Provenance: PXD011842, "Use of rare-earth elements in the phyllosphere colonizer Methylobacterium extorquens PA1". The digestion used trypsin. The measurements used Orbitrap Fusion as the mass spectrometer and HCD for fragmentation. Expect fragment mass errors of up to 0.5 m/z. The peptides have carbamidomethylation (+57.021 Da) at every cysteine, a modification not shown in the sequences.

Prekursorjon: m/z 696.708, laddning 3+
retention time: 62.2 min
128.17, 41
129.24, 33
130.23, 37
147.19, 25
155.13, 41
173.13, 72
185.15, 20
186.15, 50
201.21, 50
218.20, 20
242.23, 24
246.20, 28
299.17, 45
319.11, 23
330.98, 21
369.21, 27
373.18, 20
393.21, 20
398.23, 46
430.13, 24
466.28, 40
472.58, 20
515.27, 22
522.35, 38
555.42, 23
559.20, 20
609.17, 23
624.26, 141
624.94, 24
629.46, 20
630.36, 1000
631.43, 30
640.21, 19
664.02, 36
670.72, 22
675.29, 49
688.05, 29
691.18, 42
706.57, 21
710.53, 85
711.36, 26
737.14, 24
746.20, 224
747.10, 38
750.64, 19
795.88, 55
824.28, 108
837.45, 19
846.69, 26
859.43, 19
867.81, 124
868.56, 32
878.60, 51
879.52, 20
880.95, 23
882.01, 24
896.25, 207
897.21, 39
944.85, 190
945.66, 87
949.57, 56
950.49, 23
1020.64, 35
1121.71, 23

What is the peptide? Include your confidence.
VTPGSGVAAASSYLRENPLAK
Posterior probability: 0.99
Close rivals: none found

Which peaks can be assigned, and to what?
- 147.19: y1+
- 173.13: a2+
- 218.20: y2+
- 624.26: y19-H2O+++
- 630.36: y19+++ or y11-H2O++
- 710.53: y13++
- 746.20: y14++
- 824.28: y16++
- 867.81: y17++
- 896.25: y18++
- 944.85: y19++

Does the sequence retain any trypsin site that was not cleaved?
1: after R15.

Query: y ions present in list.
y1, y2, y13, y14, y16, y17, y18 and y19.

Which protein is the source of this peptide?
Serine--glyoxylate aminotransferase (KEC54_10185, A0AAX3WMZ9), residues 381 to 401; it is shared, with other genes numbering 1.

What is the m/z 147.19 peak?
m/z: 147.19 | Ion: y1+ | Description: the last residue (K), charge 1+